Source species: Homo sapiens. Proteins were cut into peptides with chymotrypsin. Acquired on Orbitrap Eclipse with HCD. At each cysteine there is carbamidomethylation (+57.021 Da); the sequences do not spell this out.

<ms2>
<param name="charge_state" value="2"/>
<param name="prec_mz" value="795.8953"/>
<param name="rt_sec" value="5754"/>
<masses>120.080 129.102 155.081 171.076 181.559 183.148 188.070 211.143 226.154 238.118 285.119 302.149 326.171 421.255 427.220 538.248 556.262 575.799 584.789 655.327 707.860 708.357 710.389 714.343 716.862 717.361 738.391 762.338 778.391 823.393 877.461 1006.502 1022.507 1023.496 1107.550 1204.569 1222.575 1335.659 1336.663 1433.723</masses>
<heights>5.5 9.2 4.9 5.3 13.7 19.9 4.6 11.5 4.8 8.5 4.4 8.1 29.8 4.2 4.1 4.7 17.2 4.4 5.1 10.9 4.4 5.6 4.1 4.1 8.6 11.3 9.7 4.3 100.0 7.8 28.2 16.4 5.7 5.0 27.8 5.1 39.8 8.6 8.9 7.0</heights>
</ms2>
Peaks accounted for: 421.255 [y3 +RVF]; 778.391 [y6 +PME]; 877.461 [y7 +V]; 1006.502 [y8 +E]; 1107.550 [y9 +T]; 1222.575 [y10 +D]; 1335.659 [y11 +L]; 716.862 [y12^2 +P]; 1204.569 [y10-18]; 707.860 [y12-18^2]; 238.118 [b3-18]; 183.148 [internal PL-28]; 211.143 [internal PL]; 326.171 [internal PLD]; 427.220 [internal TPLD]; 556.262 [internal PLDTE]; 655.327 [internal PLDTEV]; 120.080 [immonium F]; 708.357 [y12-18^2 iso1]; 717.361 [y12^2 iso1]; 1336.663 [y11 iso1]
Best match: GTPLDTEVPMERVF [99%]
Modified residues: none
Molecular formula: C70H111N17O23S
Monoisotopic mass: 1589.7759 Da
Precursor error: +0.1 ppm
Intensity explained: 76%
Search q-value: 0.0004
Protein match: Pyruvate carboxylase, mitochondrial (PC, P11498)
Position in protein: 819-832
Observed mass: 1589.776 Da
Peptide ends: one end was not made by the enzyme